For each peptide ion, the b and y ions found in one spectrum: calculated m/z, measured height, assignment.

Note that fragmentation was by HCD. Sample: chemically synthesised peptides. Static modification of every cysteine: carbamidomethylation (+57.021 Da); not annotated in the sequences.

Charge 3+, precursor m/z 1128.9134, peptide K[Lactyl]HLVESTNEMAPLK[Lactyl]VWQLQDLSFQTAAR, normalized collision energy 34
175.119|373 y1+
246.156|132 y2+
317.193|108 y3+
338.182|328 b2+
418.241|167 y4+
451.266|227 b3+
546.299|207 y5+
550.335|140 b4+
555.775|162 b9++
621.295|61 b10++
656.814|50 b11++
679.377|193 b5+
693.368|344 y6+
766.409|108 b6+
780.400|541 y7+
867.457|68 b7+
893.484|480 y8+
981.500|129 b8+
1008.511|480 y9+
1110.543|400 b9+
1136.569|731 y10+
1241.583|371 b10+
1249.654|679 y11+
1312.620|1000 b11+
1377.712|420 y12+
1522.757|132 b13+
1563.791|479 y13+
1662.860|228 y14+

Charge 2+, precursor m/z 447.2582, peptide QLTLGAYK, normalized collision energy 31
147.113|334 y1+
242.150|92 b2+
310.176|241 y2+
326.687|52 y6++
343.198|22 b3+
381.213|68 y3+
438.235|1000 y4+
456.282|4 b4+
513.303|3 b5+
551.319|171 y5+
584.340|2 b6+
652.366|350 y6+
747.404|14 b7+
765.451|23 y7+

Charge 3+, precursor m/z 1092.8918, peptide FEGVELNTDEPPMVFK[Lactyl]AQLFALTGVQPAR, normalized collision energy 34
175.119|1000 y1+
334.140|154 b3+
343.209|402 y3+
471.267|199 y4+
627.357|404 y6+
728.405|520 y7+
841.489|379 y8+
912.526|363 y9+
1059.595|712 y10+
1134.495|224 b10+
1172.679|295 y11+

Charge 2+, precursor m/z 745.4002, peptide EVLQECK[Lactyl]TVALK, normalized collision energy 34
147.113|558 y1+
229.118|1000 b2+
260.197|327 y2+
331.234|605 y3+
342.202|81 b3+
430.302|284 y4+
531.350|462 y5+
731.466|233 y6+

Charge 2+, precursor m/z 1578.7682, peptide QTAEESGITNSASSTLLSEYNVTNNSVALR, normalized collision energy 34
175.119|572 y1+
230.114|166 b2+
288.203|188 y2+
301.151|101 b3+
359.240|637 y3+
430.193|167 b4+
458.309|192 y4+
545.341|258 y5+
559.236|118 b5+
659.383|297 y6+
703.289|158 b7+
773.426|367 y7+
816.373|106 b8+
874.474|1000 y8+
973.543|333 y9+
984.505|110 y18++
1087.585|591 y10+
1250.649|599 y11+
1379.691|255 y12+
1466.723|851 y13+
1579.807|487 y14+
1692.891|137 y15+
1793.939|106 y16+
1968.003|156 y18+

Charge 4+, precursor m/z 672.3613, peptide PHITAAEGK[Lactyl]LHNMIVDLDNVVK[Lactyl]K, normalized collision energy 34
147.113|238 y1+
235.119|1000 b2+
347.229|644 y2+
348.203|146 b3+
446.297|733 y3+
449.251|86 b4+
449.251|86 y11+++
491.582|51 b13+++
520.288|129 b5+
545.366|234 y4+
591.325|121 b6+
614.328|126 b11++
659.409|261 y5+
671.349|840 b12++
699.373|61 y17+++
720.367|82 b7+
736.869|753 b13++
774.436|405 y6+
793.411|325 b14++
842.946|155 b15++
887.520|135 y7+
900.459|489 b16++
977.505|75 b9+
1002.547|295 y8+
1014.515|75 b18++
1071.536|121 b19++
1090.589|48 b10+
1101.615|58 y9+

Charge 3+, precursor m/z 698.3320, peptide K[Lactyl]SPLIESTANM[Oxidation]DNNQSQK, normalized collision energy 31
147.113|1000 y1+
288.155|696 b2+
306.192|13 b5++
359.678|16 y6++
362.203|354 y3+
490.262|40 y4+
498.292|384 b4+
500.271|29 b9++
547.730|153 y9++
604.305|114 y5+
611.376|386 b5+
633.773|97 y11++
677.289|197 y12++
718.348|205 y6+
740.419|483 b6+
798.352|10 y14++
827.451|15 b7+
833.375|380 y7+
854.894|78 y15++
866.396|120 b15++
980.410|154 y8+
1094.453|104 y9+
1165.490|126 y10+
1260.614|73 b11+
1266.538|54 y11+
1482.613|16 y13+
1595.697|30 y14+

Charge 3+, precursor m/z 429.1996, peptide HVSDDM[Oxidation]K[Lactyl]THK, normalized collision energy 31
147.113|256 y1+
220.100|12 b4++
237.135|1000 b2+
277.614|71 b5++
284.172|318 y2+
293.171|102 y4++
324.167|71 b3+
366.689|376 y5++
385.219|369 y3+
424.203|219 y6++
439.194|359 b4+
501.713|102 b8++
525.232|388 y8++
554.221|656 b5+
574.766|157 y9++
585.336|259 y4+
701.256|91 b6+
962.425|40 y7+

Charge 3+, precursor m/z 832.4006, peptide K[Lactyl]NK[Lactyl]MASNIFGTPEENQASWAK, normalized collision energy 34
147.113|203 y1+
218.150|262 y2+
258.145|46 b3++
315.166|279 b2+
359.184|59 b5++
404.229|113 y3+
459.721|27 b7++
491.261|230 y4+
515.282|469 b3+
516.263|78 b8++
562.298|197 y5+
580.273|439 y10++
630.796|30 y11++
646.323|245 b4+
690.357|74 y6+
717.358|348 b12++
717.360|348 b5+
804.392|284 b6+
804.400|284 y7+
918.435|538 b7+
933.442|240 y8+
1031.519|298 b8+
1062.485|200 y9+
1159.538|1000 y10+
1178.587|36 b9+
1260.585|93 y11+
1317.607|263 y12+
1464.675|112 y13+

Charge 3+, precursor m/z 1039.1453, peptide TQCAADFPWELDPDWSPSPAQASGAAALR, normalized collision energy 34
175.119|434 y1+
230.114|168 b2+
288.203|213 y2+
430.277|97 y4+
506.780|144 y11++
598.823|123 y13++
645.368|76 y7+
716.405|190 y8+
794.314|95 b7+
844.464|101 y9+
1012.553|333 y11+
1099.585|116 y12+
1161.561|151 y22++
1196.638|1000 y13+
1283.670|295 y14+
1681.829|108 y17+

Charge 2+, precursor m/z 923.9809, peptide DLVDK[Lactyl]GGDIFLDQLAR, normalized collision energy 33
175.119|241 y1+
229.118|615 b2+
246.156|72 y2+
328.187|145 b3+
443.214|233 b4+
487.299|282 y4+
602.326|144 y5+
643.330|125 b5+
700.351|74 b6+
715.410|166 y6+
862.478|377 y7+
975.562|341 y8+
1147.611|243 y10+
1204.632|1000 y11+
1404.748|235 y12+
1519.775|362 y13+

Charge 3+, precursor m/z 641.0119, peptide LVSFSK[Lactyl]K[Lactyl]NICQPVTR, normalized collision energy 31
175.119|293 y1+
213.160|453 b2+
236.648|66 y4++
276.167|151 y2+
300.192|114 b3+
375.235|33 y3+
447.260|37 b4+
467.766|5 b7++
472.288|1000 y4+
524.787|58 b8++
534.292|49 b5+
581.329|28 b9++
600.346|325 y5+
694.372|11 y10++
734.408|59 b6+
773.900|5 b12++
854.938|8 y13++
873.958|9 b14++
934.524|77 b7+
987.504|2 y8+
1048.567|64 b8+
1161.651|41 b9+

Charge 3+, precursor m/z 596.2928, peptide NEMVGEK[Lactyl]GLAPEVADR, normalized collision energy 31
175.119|219 y1+
230.629|5 y4++
244.093|269 b2+
290.146|10 y2+
343.677|401 y6++
361.183|106 y3+
375.133|234 b3+
379.196|55 y7++
430.695|56 b7++
460.251|174 y4+
474.202|38 b4+
531.223|25 b5+
564.306|18 y10++
589.294|210 y5+
660.266|26 b6+
686.347|1000 y6+
749.366|14 b14++
757.384|344 y7+
772.393|65 y14++
860.382|19 b7+
870.468|40 y8+
917.403|135 b8+
927.489|165 y9+
1030.487|24 b9+
1101.525|26 b10+
1127.605|29 y10+
1313.670|5 y12+

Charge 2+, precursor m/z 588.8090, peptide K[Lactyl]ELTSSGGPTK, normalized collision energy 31
147.113|153 y1+
248.160|21 y2+
330.166|772 b2+
345.213|150 y3+
402.235|106 y4+
443.250|270 b3+
459.256|109 y5+
544.298|37 b4+
546.288|258 y6+
631.330|3 b5+
633.320|419 y7+
734.368|642 y8+
775.383|4 b7+
847.452|1000 y9+
929.457|4 b9+
976.495|265 y10+